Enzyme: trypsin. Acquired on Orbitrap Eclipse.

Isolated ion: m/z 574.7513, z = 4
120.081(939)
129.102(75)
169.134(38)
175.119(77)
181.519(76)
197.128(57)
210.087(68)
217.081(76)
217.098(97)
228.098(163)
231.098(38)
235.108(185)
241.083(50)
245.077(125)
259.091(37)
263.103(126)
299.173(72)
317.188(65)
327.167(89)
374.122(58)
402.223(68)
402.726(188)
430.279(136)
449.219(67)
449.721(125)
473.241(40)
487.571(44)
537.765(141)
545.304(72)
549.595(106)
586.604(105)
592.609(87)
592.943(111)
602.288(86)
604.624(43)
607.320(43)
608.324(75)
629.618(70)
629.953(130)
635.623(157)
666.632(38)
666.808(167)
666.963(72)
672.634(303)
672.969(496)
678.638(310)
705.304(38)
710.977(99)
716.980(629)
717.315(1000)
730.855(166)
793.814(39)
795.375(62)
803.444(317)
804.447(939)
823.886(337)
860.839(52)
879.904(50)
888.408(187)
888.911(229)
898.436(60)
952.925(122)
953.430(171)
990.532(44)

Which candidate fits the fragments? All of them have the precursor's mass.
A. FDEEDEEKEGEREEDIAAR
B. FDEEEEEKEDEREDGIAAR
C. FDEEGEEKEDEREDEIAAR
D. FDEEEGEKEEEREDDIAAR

Answer: D
Matched ions (b and y): 11 for A, 12 for B, 15 for C and 19 for D.

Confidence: 99%
Peak annotations: 120.081 is immonium F | 175.119 is y1 | 217.081 is int(DE-CO) | 231.098 is int(EE-CO) | 235.108 is a2 | 241.083 is int(EE-H2O) | 245.077 is int(DE) | 259.091 is int(EE) | 263.103 is b2 | 374.122 is int(DEE) | 430.279 is y4 | 473.241 is y8(2+) | 487.571 is y12(3+) | 537.765 is y9(2+) | 545.304 is y5 | 549.595 is y14(3+) | 592.609 is y15(3+) | 592.943 is y15(3+)+i | 602.288 is y10(2+) | 635.623 is y16(3+) | 666.808 is y11(2+) | 678.638 is y17(3+) | 716.980 is y18(3+) | 717.315 is y18(3+)+i | 730.855 is y12(2+) | 795.375 is y13(2+) | 823.886 is y14(2+) | 879.904 is y15-NH3(2+) | 888.408 is y15(2+) | 888.911 is y15(2+)+i | 952.925 is y16(2+) | 953.430 is y16(2+)+i